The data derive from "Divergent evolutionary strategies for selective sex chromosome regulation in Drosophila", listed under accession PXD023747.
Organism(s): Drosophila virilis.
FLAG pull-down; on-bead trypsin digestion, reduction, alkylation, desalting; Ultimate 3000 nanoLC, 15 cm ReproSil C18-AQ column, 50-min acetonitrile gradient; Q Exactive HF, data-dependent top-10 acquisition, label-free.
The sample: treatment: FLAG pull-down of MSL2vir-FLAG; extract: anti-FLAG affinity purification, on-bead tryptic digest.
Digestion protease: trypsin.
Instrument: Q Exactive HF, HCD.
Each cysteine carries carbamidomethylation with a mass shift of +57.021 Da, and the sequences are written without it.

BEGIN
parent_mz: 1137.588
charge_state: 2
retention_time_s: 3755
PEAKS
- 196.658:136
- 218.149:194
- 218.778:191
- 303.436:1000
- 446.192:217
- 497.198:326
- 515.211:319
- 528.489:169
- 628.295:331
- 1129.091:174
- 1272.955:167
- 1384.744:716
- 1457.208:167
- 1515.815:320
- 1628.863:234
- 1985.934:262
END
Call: [Acetyl]-STNTSIIMPGERVTIVEDAAK
Confidence: uncertain, 60%
Other candidates: none in contention
Neutral mass: 2273.161 Da
Peak assignments: 218.149 [y2], 446.192 [b4], 515.211 [b5-H2O], 628.295 [b6-H2O], 1129.091 [prec-NH3^2], 1384.744 [y13], 1628.863 [y15]